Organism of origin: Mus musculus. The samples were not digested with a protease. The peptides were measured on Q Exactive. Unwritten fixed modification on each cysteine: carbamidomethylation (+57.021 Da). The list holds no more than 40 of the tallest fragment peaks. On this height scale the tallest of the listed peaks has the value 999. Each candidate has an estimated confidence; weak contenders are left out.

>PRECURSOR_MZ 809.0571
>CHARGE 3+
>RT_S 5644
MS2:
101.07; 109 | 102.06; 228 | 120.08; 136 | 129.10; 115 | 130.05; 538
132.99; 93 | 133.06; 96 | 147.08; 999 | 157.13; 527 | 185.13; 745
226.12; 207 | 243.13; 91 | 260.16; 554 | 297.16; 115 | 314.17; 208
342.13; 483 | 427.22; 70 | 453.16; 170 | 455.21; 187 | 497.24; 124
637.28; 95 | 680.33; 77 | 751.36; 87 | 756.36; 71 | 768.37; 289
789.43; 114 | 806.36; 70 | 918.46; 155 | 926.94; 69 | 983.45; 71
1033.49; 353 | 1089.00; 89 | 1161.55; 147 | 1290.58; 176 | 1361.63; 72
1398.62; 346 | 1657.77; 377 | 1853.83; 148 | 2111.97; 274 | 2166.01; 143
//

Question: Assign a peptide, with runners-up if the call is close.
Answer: ALEPEDLPQAAEQDEMRLELQ - 99%

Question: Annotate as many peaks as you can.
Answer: 101.07 Imm-Q | 102.06 Imm-E | 130.05 y1-NH3 | 147.08 y1 | 157.13 a2 | 185.13 b2 | 226.12 internal-PQ | 243.13 y2-NH3 | 260.16 y2 | 297.16 internal-PQA | 314.17 b3 | 342.13 internal-PED | 455.21 internal-PEDL | 637.28 b6-H2O | 680.33 internal-PEDLPQ | 768.37 b7 | 789.43 y6 | 918.46 y7 | 1033.49 y8 | 1161.55 y9 | 1290.58 y10 | 1361.63 y11 | 1657.77 y14 | 2111.97 y18 | 2166.01 b19